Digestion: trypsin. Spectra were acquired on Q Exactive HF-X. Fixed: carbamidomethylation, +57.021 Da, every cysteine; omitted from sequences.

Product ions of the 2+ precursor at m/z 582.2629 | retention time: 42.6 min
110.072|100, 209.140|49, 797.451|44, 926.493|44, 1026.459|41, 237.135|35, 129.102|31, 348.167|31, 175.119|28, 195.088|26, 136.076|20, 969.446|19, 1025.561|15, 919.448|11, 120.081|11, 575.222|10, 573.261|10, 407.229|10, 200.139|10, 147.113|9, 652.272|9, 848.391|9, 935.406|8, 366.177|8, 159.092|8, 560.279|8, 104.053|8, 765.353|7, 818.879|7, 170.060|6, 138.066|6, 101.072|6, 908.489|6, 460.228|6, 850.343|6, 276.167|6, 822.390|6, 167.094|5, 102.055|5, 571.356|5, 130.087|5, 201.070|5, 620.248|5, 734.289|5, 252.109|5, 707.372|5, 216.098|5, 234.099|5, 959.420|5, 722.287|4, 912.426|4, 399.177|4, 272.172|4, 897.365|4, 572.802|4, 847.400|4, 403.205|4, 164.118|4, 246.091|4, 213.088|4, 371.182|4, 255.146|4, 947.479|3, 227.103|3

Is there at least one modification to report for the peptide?
Yes - oxidation on M4.

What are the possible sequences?
HNFM(+15.99)VQSER (high, 90%)

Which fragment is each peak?
y1 +R (175.119), y6 (765.353), y7 +F (912.426), y8 +N (1026.459), b2 +HN (252.109), b3 +F (399.177), b2-H2O (234.099), a3 (371.182), parent-H2O++ (573.261), imm(Q) (101.072), imm(E) (102.055), imm(M) (104.053), imm(H) (110.072), imm(F) (120.081)

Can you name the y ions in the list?
y1, y6, y7 and y8.

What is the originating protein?
Uncharacterized protein (DPMN_156877, A0A9D4FRZ9, Dreissena polymorpha), residues 234 to 242; the same sequence is also encoded elsewhere (other genes: 1).